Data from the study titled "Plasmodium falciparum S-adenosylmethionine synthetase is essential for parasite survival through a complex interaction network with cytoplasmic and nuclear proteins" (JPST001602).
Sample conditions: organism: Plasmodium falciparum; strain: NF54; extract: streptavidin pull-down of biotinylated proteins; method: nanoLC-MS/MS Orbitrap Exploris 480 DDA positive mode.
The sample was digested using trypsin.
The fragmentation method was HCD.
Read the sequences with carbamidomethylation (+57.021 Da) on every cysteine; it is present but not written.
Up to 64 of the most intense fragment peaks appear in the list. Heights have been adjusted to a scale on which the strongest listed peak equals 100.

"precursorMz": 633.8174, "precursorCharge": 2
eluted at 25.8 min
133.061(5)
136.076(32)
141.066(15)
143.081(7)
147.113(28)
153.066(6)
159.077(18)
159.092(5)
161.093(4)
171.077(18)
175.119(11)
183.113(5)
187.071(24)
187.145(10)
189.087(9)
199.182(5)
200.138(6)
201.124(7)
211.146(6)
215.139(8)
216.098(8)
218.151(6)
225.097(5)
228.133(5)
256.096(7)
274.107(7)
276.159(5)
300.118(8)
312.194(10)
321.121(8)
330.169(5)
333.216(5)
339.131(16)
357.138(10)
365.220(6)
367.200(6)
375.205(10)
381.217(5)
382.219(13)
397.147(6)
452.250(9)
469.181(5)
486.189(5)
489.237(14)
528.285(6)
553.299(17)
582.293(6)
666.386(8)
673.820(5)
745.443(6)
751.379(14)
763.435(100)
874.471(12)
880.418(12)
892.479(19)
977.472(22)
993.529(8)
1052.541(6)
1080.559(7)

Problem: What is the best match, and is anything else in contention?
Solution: ADSTEPLTSFAK [99%]

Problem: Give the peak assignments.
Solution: 147.113 (y1) | 159.077 (a2) | 161.093 (ST-CO internal) | 171.077 (ST-H2O internal) | 187.071 (b2) | 187.145 (LT-CO internal) | 189.087 (ST internal) | 200.138 (y2-H2O) | 201.124 (y2-NH3) | 211.146 (PL internal) | 215.139 (LT internal) | 218.151 (y2) | 256.096 (b3-H2O) | 274.107 (b3) | 312.194 (PLT internal) | 357.138 (b4-H2O) | 365.220 (y3) | 382.219 (y7 2+) | 452.250 (y4) | 486.189 (b5-H2O) | 553.299 (y5) | 666.386 (y6) | 763.435 (y7) | 874.471 (y8-H2O) | 892.479 (y8) | 993.529 (y9) | 1080.559 (y10)

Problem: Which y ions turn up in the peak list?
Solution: y1, y2, y3, y4, y5, y6, y7, y8, y9 and y10.

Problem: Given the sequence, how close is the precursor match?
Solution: m/z (calc) = 633.8142; error = +5.0 ppm.